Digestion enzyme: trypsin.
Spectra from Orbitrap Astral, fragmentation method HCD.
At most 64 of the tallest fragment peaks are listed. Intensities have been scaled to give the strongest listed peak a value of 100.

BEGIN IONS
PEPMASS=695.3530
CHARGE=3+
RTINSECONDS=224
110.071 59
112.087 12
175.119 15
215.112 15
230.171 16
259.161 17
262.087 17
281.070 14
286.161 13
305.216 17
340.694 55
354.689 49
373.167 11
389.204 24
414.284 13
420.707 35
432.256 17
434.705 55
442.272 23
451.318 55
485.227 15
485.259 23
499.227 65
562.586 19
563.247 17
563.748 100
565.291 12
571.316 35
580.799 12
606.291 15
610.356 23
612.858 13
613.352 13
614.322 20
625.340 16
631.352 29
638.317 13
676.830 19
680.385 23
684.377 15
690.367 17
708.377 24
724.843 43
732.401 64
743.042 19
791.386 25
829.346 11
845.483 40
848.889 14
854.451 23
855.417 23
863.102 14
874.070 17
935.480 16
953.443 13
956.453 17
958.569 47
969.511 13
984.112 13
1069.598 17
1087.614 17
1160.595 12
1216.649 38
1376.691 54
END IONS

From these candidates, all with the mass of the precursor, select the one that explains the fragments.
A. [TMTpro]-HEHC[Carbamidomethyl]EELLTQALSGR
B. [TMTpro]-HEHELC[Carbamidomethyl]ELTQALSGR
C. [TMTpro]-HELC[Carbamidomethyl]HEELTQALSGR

Which one? A, [TMTpro]-HEHC[Carbamidomethyl]EELLTQALSGR.

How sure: 99%
Interpreted peaks: 110.071 imm(H), 112.087 imm(R-NH3), 175.119 y1, 215.112 y2-NH3, 286.161 b2(2+), 305.216 cleaved tag, 354.689 b3(2+), 414.284 a1, 432.256 y4, 434.705 b4(2+), 442.272 b1, 485.259 internal-EELL, 499.227 b5(2+), 563.748 b6(2+), 571.316 b2, 614.322 y6-NH3, 631.352 y6, 676.830 b8(2+), 680.385 a3, 690.367 b3-H2O, 708.377 b3, 732.401 y7, 791.386 b10(2+), 845.483 y8, 958.569 y9, 1069.598 y10-H2O, 1087.614 y10, 1216.649 y11, 1376.691 y12